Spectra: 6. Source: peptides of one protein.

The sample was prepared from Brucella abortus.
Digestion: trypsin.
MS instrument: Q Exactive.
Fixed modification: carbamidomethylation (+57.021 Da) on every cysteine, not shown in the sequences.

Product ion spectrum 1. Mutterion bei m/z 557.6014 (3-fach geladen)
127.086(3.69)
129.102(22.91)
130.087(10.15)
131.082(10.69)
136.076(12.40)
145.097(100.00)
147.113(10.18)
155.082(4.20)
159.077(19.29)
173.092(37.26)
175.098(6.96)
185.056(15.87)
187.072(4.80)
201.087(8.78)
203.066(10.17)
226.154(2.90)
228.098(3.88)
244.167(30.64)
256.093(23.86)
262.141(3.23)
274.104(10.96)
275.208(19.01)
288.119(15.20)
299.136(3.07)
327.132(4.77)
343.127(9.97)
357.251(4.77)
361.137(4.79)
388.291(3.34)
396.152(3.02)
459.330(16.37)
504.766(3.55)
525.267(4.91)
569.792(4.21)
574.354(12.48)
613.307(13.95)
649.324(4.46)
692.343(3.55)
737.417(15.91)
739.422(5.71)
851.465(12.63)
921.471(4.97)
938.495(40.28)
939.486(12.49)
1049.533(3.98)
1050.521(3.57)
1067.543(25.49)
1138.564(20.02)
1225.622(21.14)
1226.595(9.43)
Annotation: y1 = 147.113, y2 = 275.208, y3 = 388.291, y4 = 459.330, y5 = 574.354, y6 = 737.417, y7 = 851.465, y8 = 938.495, y9 = 1067.543, y10 = 1138.564, y10(2+) = 569.792, y11(2+) = 613.307, y13(2+) = 692.343, b2 = 173.092, b3 = 288.119, y1-18 = 129.102, y1-17 = 130.087, y8-17 = 921.471, y9-18 = 1049.533, y9-17 = 1050.521, y9-18(2+) = 525.267, b2-18 = 155.082, a2 = 145.097, int. SA-28 = 131.082, int. SA = 159.077, int. DS-18 = 185.056, int. AD = 187.072, int. AE = 201.087, int. DS = 203.066, int. ADS-18 = 256.093, int. ADS = 274.104, int. DSAS = 361.137, imm Y = 136.076
Shortlist: {"TADSASAESNYDALKK": 0.99}

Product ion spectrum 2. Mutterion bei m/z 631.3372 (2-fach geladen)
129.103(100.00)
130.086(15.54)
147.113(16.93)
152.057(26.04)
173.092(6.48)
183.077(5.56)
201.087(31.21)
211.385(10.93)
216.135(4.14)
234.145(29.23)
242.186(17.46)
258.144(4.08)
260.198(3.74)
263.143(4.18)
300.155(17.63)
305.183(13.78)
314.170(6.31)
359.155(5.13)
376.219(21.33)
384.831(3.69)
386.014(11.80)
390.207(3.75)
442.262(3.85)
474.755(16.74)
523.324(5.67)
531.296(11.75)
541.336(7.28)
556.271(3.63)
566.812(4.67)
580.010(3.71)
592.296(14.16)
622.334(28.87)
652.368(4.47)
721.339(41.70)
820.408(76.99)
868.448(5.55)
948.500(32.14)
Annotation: y1 = 147.113, y2 = 234.145, y3 = 305.183, y4 = 376.219, y6 = 592.296, y7 = 721.339, y8 = 820.408, y9 = 948.500, y9(2+) = 474.755, y10(2+) = 531.296, y11(2+) = 566.812, b2 = 201.087, b3 = 314.170, b4 = 442.262, b5 = 541.336, y1-18 = 129.103, y1-17 = 130.086, y2-18 = 216.135, b2-18 = 183.077, b5-18 = 523.324, b6-18 = 652.368, b8-18 = 868.448, a2 = 173.092, precursor-18(2+) = 622.334, int. LK = 242.186, int. TDAA = 359.155
Shortlist: {"EALKVETDAASK": 0.99}

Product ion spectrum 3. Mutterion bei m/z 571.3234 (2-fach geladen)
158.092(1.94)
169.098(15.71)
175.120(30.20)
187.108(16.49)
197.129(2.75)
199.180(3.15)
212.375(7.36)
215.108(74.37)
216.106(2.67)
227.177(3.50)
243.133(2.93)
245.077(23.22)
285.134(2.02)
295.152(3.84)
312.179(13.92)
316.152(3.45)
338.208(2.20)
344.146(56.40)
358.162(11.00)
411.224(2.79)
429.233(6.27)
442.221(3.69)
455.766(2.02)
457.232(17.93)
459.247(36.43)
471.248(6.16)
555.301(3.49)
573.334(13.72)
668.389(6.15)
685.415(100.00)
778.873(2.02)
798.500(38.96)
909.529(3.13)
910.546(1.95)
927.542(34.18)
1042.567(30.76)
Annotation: y1 = 175.120, y2 = 312.179, y3 = 459.247, y5 = 685.415, y6 = 798.500, y7 = 927.542, y8 = 1042.567, b3 = 344.146, b4 = 457.232, y1-17 = 158.092, y2-17 = 295.152, y3-17 = 442.221, y4-17 = 555.301, y5-17 = 668.389, y7-18 = 909.529, y7-17(2+) = 455.766, a2 = 187.108, a3 = 316.152, a4 = 429.233, int. II-28 = 199.180, int. II = 227.177, int. EI = 243.133, int. DE = 245.077, int. FH = 285.134, int. DEI = 358.162, int. DEII = 471.248
Shortlist: {"VDEIILFHR": 0.99}

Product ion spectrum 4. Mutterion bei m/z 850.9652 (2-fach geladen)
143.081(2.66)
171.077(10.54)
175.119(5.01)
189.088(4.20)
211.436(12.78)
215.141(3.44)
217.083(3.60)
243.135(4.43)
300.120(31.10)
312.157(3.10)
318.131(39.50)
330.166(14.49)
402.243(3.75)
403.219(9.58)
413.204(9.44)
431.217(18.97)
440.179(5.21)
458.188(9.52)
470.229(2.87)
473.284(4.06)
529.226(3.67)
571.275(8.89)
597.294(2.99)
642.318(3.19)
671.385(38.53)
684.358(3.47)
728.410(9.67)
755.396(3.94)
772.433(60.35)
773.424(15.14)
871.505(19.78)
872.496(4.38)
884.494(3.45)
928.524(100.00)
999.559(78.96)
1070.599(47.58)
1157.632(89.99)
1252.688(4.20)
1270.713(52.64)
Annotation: y1 = 175.119, y3 = 402.243, y4 = 473.284, y6 = 671.385, y7 = 772.433, y8 = 871.505, y9 = 928.524, y10 = 999.559, y11 = 1070.599, y12 = 1157.632, y13 = 1270.713, b2 = 189.088, b3 = 318.131, b4 = 431.217, b2-18 = 171.077, b3-18 = 300.120, b4-18 = 413.204, b7-18 = 684.358, b8-18 = 755.396, a4 = 403.219, int. AA = 143.081, int. EI-28 = 215.141, int. SE = 217.083, int. EI = 243.135, int. SEI-18 = 312.157, int. SEI = 330.166
Shortlist: {"TSEILSAAGVTPTALNR": 0.99}

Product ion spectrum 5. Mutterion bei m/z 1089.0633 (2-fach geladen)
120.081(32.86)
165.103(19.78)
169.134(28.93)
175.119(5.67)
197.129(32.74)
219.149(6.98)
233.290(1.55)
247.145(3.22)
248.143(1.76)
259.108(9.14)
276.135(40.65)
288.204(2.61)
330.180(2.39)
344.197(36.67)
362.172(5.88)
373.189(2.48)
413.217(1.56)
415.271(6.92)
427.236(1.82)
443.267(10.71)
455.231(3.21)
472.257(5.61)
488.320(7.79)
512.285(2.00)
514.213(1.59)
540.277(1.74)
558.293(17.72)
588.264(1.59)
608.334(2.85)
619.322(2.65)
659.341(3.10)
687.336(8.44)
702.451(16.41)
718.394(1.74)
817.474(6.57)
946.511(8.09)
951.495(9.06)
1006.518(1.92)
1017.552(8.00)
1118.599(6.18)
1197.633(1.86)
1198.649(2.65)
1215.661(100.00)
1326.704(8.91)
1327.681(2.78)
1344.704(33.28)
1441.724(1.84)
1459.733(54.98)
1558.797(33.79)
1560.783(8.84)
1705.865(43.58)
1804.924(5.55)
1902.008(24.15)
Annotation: y1 = 175.119, y2 = 288.204, y4 = 488.320, y6 = 702.451, y7 = 817.474, y8 = 946.511, y9 = 1017.552, y10 = 1118.599, y11 = 1215.661, y11(2+) = 608.334, y12 = 1344.704, y13 = 1459.733, y14 = 1558.797, y15 = 1705.865, y16 = 1804.924, y17 = 1902.008, y17(2+) = 951.495, b2 = 276.135, b3 = 373.189, b4 = 472.257, b5 = 619.322, b6 = 718.394, y12-18 = 1326.704, y12-17 = 1327.681, y13-18 = 1441.724, y18-18(2+) = 1006.518, b2-17 = 259.108, b4-17 = 455.231, a2 = 248.143, int. PV-28 = 169.134, int. PV = 197.129, int. VF-28 = 219.149, int. VF = 247.145, int. PVF = 344.197, int. FVD = 362.172, int. PVFV = 443.267, int. PTAED = 514.213, int. PVFVD = 558.293, int. PVFVDE = 687.336, imm F = 120.081
Shortlist: {"FQPVFVDEPTAEDTISILR": 0.99}

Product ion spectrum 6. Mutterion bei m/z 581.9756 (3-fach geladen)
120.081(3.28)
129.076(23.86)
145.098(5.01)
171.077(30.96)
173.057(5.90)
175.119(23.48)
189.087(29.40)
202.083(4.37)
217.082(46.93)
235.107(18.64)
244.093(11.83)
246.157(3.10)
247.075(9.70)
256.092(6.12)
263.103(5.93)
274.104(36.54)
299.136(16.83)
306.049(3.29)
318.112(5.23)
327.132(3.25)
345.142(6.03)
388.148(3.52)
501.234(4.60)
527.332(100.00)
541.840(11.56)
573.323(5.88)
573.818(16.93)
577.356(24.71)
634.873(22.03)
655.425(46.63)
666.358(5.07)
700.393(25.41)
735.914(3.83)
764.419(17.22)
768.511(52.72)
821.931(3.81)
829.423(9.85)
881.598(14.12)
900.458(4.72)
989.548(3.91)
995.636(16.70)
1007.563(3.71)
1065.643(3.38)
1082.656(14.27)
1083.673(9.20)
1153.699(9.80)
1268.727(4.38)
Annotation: y1 = 175.119, y2 = 246.157, y5 = 527.332, y6 = 655.425, y7 = 768.511, y8 = 881.598, y9 = 995.636, y10 = 1082.656, y10(2+) = 541.840, y11 = 1153.699, y11(2+) = 577.356, y12 = 1268.727, y12(2+) = 634.873, y13(2+) = 700.393, y14(2+) = 735.914, y15(2+) = 764.419, y16(2+) = 821.931, b2 = 217.082, b3 = 274.104, b4 = 345.142, y10-17 = 1065.643, b3-18 = 256.092, b4-18 = 327.132, a2 = 189.087, int. DG = 173.057, int. SN = 202.083, int. DGA = 244.093, int. MD = 247.075, int. AMD = 318.112, int. DASN = 388.148
Shortlist: {"TDGAMDASNLLKPALAR": 0.99}

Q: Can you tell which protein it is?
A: Chaperone protein ClpB (clpB, Q57B27).

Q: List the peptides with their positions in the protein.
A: TSEILSAAGVTPTALNR (123-139), TADSASAESNYDALKK (149-164), TDGAMDASNLLKPALAR (290-306), FQPVFVDEPTAEDTISILR (334-352), EALKVETDAASK (428-439), VDEIILFHR (757-765).

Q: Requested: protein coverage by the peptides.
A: Residues covered: 90; residues in the protein: 874; coverage: 10%.